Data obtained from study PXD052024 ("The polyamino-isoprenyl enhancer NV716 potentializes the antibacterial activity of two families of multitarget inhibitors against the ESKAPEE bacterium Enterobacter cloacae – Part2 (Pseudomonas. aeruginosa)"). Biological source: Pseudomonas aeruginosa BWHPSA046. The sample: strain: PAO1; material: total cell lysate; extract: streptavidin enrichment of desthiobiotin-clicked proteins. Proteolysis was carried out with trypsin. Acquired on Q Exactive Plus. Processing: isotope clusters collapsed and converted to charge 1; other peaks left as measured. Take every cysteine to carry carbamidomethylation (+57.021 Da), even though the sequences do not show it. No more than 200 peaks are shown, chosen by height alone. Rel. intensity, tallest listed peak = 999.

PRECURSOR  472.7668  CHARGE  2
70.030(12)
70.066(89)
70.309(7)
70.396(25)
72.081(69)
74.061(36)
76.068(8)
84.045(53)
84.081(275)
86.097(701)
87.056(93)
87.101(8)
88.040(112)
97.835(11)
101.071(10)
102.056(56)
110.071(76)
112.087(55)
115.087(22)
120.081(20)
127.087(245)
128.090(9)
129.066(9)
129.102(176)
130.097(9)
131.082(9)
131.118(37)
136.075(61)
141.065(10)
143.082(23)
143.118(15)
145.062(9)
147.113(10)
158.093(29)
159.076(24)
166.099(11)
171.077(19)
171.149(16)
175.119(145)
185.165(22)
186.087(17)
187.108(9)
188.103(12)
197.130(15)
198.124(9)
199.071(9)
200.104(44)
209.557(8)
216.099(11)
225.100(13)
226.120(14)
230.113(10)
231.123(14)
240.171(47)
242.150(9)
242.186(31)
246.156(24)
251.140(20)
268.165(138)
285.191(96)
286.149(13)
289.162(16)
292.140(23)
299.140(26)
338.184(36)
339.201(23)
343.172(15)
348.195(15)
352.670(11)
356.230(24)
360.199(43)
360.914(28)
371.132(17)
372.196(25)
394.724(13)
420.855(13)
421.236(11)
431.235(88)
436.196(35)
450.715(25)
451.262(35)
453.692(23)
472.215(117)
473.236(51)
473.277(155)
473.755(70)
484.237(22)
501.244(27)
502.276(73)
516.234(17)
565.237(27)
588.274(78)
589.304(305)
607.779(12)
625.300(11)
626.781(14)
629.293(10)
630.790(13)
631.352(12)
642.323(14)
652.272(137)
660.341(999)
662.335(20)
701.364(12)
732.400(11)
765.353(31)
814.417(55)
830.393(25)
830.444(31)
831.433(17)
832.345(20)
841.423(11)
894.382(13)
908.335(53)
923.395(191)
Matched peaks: y1 = 175.119; y3 = 360.199; y4 = 431.235; y5 = 502.276; y6 = 589.304; y7 = 660.341; y8 = 831.433; b2 = 285.191; b3 = 356.230; y1-NH3 = 158.093; y2-NH3 = 286.149; y3-NH3 = 343.172; y7-H2O = 642.323; y8-NH3 = 814.417; b2-NH3 = 268.165; b3-NH3 = 339.201; internal AA-CO = 115.087; internal AG = 129.066; internal AS-CO = 131.082; internal AS-H2O = 141.065; internal AA = 143.082; internal AS = 159.076; internal GQ = 186.087; internal AAG = 200.104; internal ASA = 230.113; imm(Q-NH3) = 84.045; imm(L/I) = 86.097; imm(Q) = 101.071; imm(R-NH3) = 112.087; imm(L/I) iso1 = 87.101
Peptide matches:
1. LK(carb)ASAAGQR (confidence 90%)
Mods: carbamylation on K2; Formula: C38H69N15O13; Calculated monoisotopic mass: 943.5199 Da; Precursor mass error: -0.9 ppm; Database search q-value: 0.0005; Protein's organism: Pseudomonas aeruginosa; Precursor neutral mass: 943.519 Da; Residues the ladder does not order: G7-Q8